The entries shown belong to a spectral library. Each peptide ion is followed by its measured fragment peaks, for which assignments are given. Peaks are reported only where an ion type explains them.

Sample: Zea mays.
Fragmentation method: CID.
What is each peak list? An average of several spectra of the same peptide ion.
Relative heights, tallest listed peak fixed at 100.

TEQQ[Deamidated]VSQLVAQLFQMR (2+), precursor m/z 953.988
[359.150,13] b3, [434.209,22] y3, [488.192,48] b4, [581.278,38] y4, [587.254,63] b5, [674.292,16] b6, [694.358,39] y5, [784.336,15] b7-H2O, [822.418,48] y6, [893.452,100] y7,
[897.417,7] b8-H2O, [915.426,50] b8, [945.461,31] parent-NH3^2, [992.520,43] y8, [1014.499,34] b9, [1085.527,15] b10, [1105.601,21] y9, [1320.687,32] y11, [1326.680,8] b12
Est. probability: 90%
Next best: TEQ[Deamidated]QVSQLVAQLFQMR (5%)

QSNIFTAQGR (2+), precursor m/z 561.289
[216.098,4] b2, [232.144,2] y2, [312.127,5] b3-H2O, [313.113,13] b3-NH3, [330.135,8] b3, [340.175,2] y6^2, [360.193,6] y3, [375.195,2] int. NIF, [425.210,3] b4-H2O, [426.195,8] b4-NH3,
[431.230,20] y4, [443.224,2] b4, [497.254,3] y9^2, [514.267,2] y5-H2O, [532.279,52] y5, [552.276,53] parent-H2O^2, [573.263,3] b5-NH3, [590.286,2] b5, [661.335,4] y6-H2O, [662.331,3] y6-NH3,
[674.319,3] b6-NH3, [679.346,100] y6, [775.396,3] y7-NH3, [792.430,23] y7, [889.443,3] y8-NH3, [890.441,3] b8, [906.474,35] y8, [975.482,2] y9-H2O, [993.503,18] y9
Est. probability: 99%

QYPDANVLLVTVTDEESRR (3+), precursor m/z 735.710
[213.082,14] int. PD, [264.131,79] a2, [274.116,19] b2-H2O, [275.101,7] b2-NH3, [284.122,7] int. PDA, [285.155,2] int. ANV, [292.127,37] b2, [338.670,5] y5^2, [389.180,3] b3, [398.163,12] int. PDAN,
[398.234,4] int. ANVL, [418.249,4] y3, [497.231,13] int. PDANV, [546.766,4] y9^2, [558.214,2] b5-NH3, [596.301,9] y10^2, [610.313,6] int. PDANVL, [638.665,71] y17^3, [652.838,8] y11^2, [676.334,7] y5,
[709.380,24] y12^2, [729.702,59] parent-H2O^3, [758.914,15] y13^2, [771.326,4] b7-NH3, [815.940,10] y14^2, [851.456,23] y15^2, [892.400,3] y7, [908.971,13] y16^2, [948.990,6] y17-NH3^2, [957.494,100] y17^2,
[1039.026,2] y18^2, [1092.518,5] y9, [1191.588,5] y10
Est. probability: 99%

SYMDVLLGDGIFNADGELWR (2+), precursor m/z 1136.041
[361.190,25] y2, [474.270,22] y3, [497.165,28] b4, [596.229,62] b5, [660.341,14] y5, [691.305,23] b6-H2O, [709.315,84] b6, [775.364,32] y6, [794.396,11] a7, [822.397,100] b7,
[846.396,15] y7, [879.430,19] b8, [960.440,29] y8, [994.455,26] b9, [1107.516,43] y9, [1127.509,22] parent-NH3^2, [1164.542,13] b11, [1220.591,14] y10, [1277.608,31] y11, [1449.669,17] y13,
[1562.764,20] y14
Est. probability: 99%